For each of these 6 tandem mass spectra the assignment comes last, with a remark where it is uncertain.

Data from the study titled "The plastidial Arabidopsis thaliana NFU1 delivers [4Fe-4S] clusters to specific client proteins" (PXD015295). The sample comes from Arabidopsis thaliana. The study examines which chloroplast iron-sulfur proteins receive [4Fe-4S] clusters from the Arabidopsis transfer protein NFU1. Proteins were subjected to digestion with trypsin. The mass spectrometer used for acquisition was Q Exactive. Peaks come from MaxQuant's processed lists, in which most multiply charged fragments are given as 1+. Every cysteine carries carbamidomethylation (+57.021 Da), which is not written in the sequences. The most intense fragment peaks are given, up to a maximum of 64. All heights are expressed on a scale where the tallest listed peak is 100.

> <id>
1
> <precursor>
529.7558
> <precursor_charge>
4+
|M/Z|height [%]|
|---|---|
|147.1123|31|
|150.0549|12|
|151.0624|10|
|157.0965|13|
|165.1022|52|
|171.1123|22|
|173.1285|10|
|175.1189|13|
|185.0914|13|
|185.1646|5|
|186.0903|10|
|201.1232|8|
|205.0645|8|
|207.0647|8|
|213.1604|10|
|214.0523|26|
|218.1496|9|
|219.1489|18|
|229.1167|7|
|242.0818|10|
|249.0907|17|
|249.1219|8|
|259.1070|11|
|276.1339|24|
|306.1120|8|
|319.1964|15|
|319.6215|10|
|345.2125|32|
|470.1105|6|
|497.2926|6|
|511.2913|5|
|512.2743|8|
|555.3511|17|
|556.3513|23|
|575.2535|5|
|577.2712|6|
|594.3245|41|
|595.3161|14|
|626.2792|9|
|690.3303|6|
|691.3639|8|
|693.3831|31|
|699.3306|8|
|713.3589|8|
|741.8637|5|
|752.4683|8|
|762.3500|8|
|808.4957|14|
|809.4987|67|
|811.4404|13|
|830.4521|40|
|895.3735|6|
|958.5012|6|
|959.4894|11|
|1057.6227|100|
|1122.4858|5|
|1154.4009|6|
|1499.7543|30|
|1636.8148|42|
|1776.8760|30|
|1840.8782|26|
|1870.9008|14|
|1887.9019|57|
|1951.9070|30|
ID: FQGM[+15.9949]HGQQ[+0.9840]QVQHVFQTAK (less likely); or FQGM[+15.9949]HGQQQVQ[+0.9840]HVFQTAK (less likely); or FQGM[+15.9949]HGQ[+0.9840]QQVQHVFQTAK (less likely); or FQGM[+15.9949]HGQQQ[+0.9840]VQHVFQTAK (less likely)
The doubt is over which residue is modified.
Protein's organism: Arabidopsis thaliana; Measured neutral mass: 2114.994 Da
Fragment ions (best match):
147.11 y1
201.12 y2-NH3
218.15 y2
259.11 b2-NH3
276.13 b2
319.20 y3
594.32 y5
713.36 y12-NH3^2
741.86 y13-NH3^2
830.45 y7
958.50 y8
1499.75 y13
1636.81 y14
1776.88 y16-CH4SO
1840.88 y16

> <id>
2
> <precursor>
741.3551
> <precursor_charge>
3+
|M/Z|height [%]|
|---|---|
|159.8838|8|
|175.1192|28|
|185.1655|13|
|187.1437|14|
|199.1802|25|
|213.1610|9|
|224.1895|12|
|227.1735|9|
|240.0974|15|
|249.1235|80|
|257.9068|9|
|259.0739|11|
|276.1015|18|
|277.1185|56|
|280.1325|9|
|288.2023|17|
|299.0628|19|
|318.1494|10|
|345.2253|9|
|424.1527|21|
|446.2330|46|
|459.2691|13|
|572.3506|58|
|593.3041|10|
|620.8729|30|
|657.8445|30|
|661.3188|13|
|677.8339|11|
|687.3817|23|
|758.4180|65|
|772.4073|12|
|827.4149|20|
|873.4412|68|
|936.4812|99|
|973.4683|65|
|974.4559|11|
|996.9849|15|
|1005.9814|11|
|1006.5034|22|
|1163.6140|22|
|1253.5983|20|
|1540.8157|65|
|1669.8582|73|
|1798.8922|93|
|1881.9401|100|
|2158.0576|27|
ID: FEM[+15.9949]EQNLRQ[+0.9840]GVDADINGLR (more likely than not); or FEM[+15.9949]EQ[+0.9840]NLRQGVDADINGLR (less likely)
The doubt is over which residue is modified.
Protein's organism: Homo sapiens; Measured neutral mass: 2221.043 Da
Fragment ions (best match):
175.12 y1
249.12 a2
277.12 b2
288.20 y2
345.23 y3
424.15 b3
459.27 y4
572.35 y5
657.84 y12^2
687.38 y6
758.42 y7
873.44 y8
973.47 y17^2
1669.86 y15
1798.89 y16
1881.94 y17-CH4SO

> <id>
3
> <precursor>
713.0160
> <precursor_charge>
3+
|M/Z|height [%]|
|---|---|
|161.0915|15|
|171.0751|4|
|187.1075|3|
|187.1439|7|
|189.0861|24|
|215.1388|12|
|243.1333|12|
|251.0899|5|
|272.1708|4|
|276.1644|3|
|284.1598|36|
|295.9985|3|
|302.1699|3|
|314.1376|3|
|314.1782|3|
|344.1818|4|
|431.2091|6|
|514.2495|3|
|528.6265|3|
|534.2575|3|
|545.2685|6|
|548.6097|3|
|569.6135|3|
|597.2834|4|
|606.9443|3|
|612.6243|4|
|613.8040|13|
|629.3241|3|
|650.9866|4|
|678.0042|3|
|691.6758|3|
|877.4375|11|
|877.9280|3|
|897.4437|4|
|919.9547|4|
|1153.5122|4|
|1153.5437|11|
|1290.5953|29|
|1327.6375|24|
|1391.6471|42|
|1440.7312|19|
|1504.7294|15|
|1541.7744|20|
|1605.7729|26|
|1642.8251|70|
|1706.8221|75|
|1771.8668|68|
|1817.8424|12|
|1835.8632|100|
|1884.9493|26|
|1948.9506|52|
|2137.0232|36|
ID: STIETTLTHSSPM[+15.9949]SYGRPR (almost certain)
PTMs: oxidation on M13; Bond coverage: 9 of 18; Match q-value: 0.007; Protein's organism: Arabidopsis thaliana; Measured neutral mass: 2136.026 Da
Fragment ions:
161.09 a2
171.08 b2-H2O
187.14 TI-CO internal
189.09 b2
215.14 TI internal
243.13 IE internal
272.17 y2
284.16 b3-H2O
302.17 b3
344.18 TIE internal
431.21 b4
514.25 b5-H2O
612.62 y16^3
1153.54 y10
1290.60 y11
1327.64 y12-CH4SO
1391.65 y12
1440.73 y13-CH4SO
1504.73 y13
1541.77 y14-CH4SO
1605.77 y14
1642.83 y15-CH4SO
1706.82 y15
1771.87 y16-CH4SO
1817.84 y16-H2O
1835.86 y16
1884.95 y17-CH4SO
1948.95 y17
2137.02 precursor

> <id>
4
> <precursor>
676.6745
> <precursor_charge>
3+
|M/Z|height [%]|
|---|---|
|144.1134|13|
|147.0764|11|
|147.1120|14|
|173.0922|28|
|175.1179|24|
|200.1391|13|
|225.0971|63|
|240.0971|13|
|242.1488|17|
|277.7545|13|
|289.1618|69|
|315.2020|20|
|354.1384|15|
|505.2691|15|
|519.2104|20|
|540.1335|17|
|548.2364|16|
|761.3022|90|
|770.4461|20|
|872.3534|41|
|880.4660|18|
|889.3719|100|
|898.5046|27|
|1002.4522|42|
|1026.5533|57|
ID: KIDLQTAQQLQNQDDNR (almost certain)
PTMs: none; Bond coverage: 8 of 16; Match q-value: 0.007; Measured neutral mass: 2027.002 Da
Fragment ions:
173.09 TA internal
175.12 y1
242.15 LQ internal
289.16 y2
505.27 b9-NH3^2
519.21 y4
761.30 y6
770.45 b7
872.35 y7-NH3
889.37 y7
898.50 b8
1002.45 y8
1026.55 b9

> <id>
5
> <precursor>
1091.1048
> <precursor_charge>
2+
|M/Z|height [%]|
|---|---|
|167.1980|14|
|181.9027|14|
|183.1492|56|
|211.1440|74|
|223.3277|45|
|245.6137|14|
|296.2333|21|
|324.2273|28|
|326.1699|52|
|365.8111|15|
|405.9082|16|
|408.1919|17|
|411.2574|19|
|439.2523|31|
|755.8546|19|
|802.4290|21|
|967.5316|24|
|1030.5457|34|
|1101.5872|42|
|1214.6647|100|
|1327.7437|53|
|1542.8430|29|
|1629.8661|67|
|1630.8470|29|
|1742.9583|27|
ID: DIPIISGSALLAVETLTENPK (highly likely)
PTMs: none; Bond coverage: 9 of 20; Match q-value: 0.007; Measured neutral mass: 2180.195 Da
Fragment ions:
183.15 IP-CO internal
211.14 IP internal
324.23 IPI internal
326.17 b3
411.26 a4
439.25 b4
802.43 y7
967.53 b10
1030.55 y9
1101.59 y10
1214.66 y11
1327.74 y12
1542.84 y15
1629.87 y16
1742.96 y17

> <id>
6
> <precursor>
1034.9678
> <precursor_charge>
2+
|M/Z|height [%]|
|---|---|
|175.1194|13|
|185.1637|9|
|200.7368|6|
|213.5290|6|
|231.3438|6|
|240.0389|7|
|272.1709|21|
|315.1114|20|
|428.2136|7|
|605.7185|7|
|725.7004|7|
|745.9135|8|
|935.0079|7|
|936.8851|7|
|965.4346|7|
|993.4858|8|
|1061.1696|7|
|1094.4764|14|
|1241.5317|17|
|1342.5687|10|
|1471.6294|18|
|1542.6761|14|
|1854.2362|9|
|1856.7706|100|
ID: VIPGCAETFQ[+0.9840]DSSEFQPR (highly likely); or VIPGCAETFQDSSEFQ[+0.9840]PR (less likely)
The doubt is over which residue is modified.
PTMs: deamidation on Q10; Bond coverage: 9 of 17; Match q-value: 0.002; Measured neutral mass: 2067.921 Da
Fragment ions (best match):
175.12 y1
185.16 a2
272.17 y2
315.11 PGC internal
965.43 y8
1094.48 y9
1241.53 y10
1342.57 y11
1471.63 y12
1542.68 y13
1856.77 y16